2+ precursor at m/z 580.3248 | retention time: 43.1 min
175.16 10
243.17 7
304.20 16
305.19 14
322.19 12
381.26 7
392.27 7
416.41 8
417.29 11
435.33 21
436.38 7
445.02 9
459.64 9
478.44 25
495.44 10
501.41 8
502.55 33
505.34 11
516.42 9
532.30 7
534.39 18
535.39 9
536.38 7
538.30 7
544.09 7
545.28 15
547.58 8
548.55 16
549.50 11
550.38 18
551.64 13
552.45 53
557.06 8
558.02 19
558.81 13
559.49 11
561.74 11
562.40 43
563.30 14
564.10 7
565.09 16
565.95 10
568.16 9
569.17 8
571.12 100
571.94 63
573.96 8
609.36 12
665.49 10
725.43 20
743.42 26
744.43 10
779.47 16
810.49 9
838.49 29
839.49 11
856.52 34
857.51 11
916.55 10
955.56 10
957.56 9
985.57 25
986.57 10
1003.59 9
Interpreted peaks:
y1 175.16
y2 322.19
y3 435.33
y4 534.39
y5 665.49
y6 779.47
b3 381.26
b4 495.44
b6 725.43
b7 838.49
b8 985.57
y2-H2O 304.20
y3-H2O 417.29
b5-NH3 609.36
a7 810.49
a8 957.56
p-H2O^2+ 571.12
y3 iso1 436.38
b7 iso1 839.49
b8 iso1 986.57
Interpretation: (pyro)-QIRNMVIFR
Match confidence: 0.99
Alternative assignments: none close
Cleavages seen: 6 of 8

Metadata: Sample details: run type: standard; material: synthetic tryptic peptide pool. The peptide ions were fragmented by CID; the mass spectrometer was Orbitrap Fusion ETD. MS2 resolution: low (0.5 m/z tolerance). Source: synthetic peptides.